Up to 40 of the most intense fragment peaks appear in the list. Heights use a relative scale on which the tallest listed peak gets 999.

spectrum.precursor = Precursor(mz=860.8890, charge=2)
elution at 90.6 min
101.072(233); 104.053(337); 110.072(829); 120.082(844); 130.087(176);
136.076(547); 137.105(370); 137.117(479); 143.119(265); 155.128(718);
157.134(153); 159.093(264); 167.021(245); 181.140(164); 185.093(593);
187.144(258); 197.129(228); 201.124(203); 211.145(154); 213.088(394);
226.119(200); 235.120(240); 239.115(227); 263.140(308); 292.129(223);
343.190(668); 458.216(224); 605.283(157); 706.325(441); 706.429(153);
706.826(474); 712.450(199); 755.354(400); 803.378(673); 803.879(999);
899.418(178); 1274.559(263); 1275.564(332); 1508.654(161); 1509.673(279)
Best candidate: DPPHNNFFFFDGMK(+8.01)
Assignment confidence: almost certain
PTMs: a heavy SILAC label on K14
Calculated monoisotopic mass: 1719.7595 Da
Precursor error: +2.3 ppm
Backbone bonds with an ion: 9 of 13
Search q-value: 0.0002
Species: Homo sapiens
Peak labels: 104.053 (imm(M)) | 110.072 (imm(H)) | 120.082 (imm(F)) | 137.117 (y1-H2O) | 155.128 (y1) | 185.093 (a2) | 213.088 (b2) | 235.120 (internal PH) | 292.129 (b3-H2O) | 343.190 (y3) | 458.216 (y4) | 605.283 (y5) | 706.325 (y11++) | 706.826 (y11++ M+1) | 803.378 (y13++) | 803.879 (y13++ M+1) | 899.418 (y7) | 1274.559 (y10) | 1275.564 (y10 M+1)

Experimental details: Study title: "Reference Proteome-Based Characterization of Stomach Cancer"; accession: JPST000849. The sample derives from Homo sapiens. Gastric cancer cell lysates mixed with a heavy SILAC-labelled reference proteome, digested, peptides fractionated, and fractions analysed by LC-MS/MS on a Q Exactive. Sample details: strain: SNU-16; material: cells; health: stomach cancer; fraction: fraction 6. Digest: trypsin. Spectra were acquired by HCD fragmentation; the instrument was Q Exactive.